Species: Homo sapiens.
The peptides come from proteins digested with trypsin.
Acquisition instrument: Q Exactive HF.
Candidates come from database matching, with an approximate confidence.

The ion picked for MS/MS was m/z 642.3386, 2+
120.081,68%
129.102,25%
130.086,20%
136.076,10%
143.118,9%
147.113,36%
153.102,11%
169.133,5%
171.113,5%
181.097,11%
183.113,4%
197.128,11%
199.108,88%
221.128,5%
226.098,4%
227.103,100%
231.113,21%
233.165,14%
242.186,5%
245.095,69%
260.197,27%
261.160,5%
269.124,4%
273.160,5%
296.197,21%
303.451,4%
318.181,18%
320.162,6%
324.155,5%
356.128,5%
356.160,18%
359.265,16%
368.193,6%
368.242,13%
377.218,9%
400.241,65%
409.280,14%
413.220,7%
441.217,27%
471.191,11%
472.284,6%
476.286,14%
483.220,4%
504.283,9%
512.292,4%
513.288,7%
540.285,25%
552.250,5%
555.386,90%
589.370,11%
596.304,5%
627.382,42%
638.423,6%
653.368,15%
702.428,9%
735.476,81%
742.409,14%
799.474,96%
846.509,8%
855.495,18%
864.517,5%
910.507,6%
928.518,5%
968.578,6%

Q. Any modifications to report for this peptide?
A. Yes, the peptide bears cyclisation to pyroglutamate on the N-terminus and oxidation on M6.

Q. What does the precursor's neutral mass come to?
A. 1282.663 Da [(m/z − 1.00728) × 2].

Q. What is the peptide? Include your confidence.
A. (-17.03)-QFPEPM(+15.99)PVVLK (0.99)

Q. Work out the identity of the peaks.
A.
imm F	120.081
y(1)-H2O	129.102
y(1)-NH3	130.086
y(1)	147.113
a(2)	231.113
y(2)-H2O	242.186
y(2)	260.197
internal-PVV	296.197
internal-PEP	324.155
b(3)	356.160
y(3)	359.265
y(7)-CH4SO²⁺	368.242
y(7)²⁺	400.241
internal-PVVL	409.280
internal-PM(+15.99)PV	441.217
internal-PEPM(+15.99)	471.191
y(9)-H2O²⁺	504.283
y(9)²⁺	513.288
internal-PM(+15.99)PVV	540.285
y(5)	555.386
y(6)-CH4SO	638.423
internal-PM(+15.99)PVVL	653.368
y(6)	702.428
y(7)-CH4SO	735.476
y(7)	799.474
y(8)-CH4SO	864.517
y(8)-H2O	910.507
y(8)	928.518